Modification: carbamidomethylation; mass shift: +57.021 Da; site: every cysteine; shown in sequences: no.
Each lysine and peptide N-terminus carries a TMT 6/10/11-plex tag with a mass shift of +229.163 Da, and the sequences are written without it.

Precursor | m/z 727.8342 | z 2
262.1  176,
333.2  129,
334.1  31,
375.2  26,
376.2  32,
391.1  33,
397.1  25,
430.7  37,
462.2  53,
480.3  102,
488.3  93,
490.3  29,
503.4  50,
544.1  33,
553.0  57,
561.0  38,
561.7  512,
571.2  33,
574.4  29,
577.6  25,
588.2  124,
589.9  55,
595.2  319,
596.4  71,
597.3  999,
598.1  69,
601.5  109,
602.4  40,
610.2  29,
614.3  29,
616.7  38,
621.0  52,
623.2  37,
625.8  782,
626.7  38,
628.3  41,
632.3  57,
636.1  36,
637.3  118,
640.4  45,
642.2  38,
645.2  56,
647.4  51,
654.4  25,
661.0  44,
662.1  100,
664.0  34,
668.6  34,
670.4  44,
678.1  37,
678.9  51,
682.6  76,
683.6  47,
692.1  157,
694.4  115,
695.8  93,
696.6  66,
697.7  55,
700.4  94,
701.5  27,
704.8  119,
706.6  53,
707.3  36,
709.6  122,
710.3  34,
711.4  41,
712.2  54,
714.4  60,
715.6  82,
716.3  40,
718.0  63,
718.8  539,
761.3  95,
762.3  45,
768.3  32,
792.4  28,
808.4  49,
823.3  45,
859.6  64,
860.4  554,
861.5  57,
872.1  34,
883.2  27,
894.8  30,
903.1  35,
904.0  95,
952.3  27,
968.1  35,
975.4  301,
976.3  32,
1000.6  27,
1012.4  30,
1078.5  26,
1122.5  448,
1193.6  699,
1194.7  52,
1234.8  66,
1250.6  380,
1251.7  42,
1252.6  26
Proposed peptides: {"SDAEEVDFAGW": 0.99}
PTMs: only the fixed ones
Calculated monoisotopic mass: 1453.6564 Da
Mass error: -1.8 ppm
Intensity explained: 42%
Bond coverage: 8 of 10
Neutral mass: 1453.654 Da
Cleavage: one end was not made by the enzyme
Order taken from the database: S1-A3
Fragment assignments: b9 at 1193.6; b6 at 860.4; precursor-H2O^2+ at 718.8; b8 at 1122.5; b10 at 1250.6; y5 at 595.2; b7 at 975.4; y2 at 262.1; y3 at 333.2; y6 at 694.4; y4 at 480.3; b5 at 761.3; y5 isotope at 596.4; b4 at 632.3; b6 isotope at 861.5; y4-H2O at 462.2; b9 isotope at 1194.7; b5 isotope at 762.3; y7 at 823.3; b10 isotope at 1251.7; b7 isotope at 976.3; b4-H2O at 614.3; y8 at 952.3

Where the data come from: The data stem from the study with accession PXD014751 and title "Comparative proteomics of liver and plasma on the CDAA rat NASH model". This sample is of Rattus norvegicus origin. Conditions of this sample: strain: Han Wistar (RjHan:WI); time: 12 weeks on diet; diet: CDAA and CSAA animals mixed in one TMT plex. Proteolysis was carried out with trypsin. MS instrument: Orbitrap Fusion Lumos | fragmentation: CID. Fragment m/z values are accurate only to about 0.5.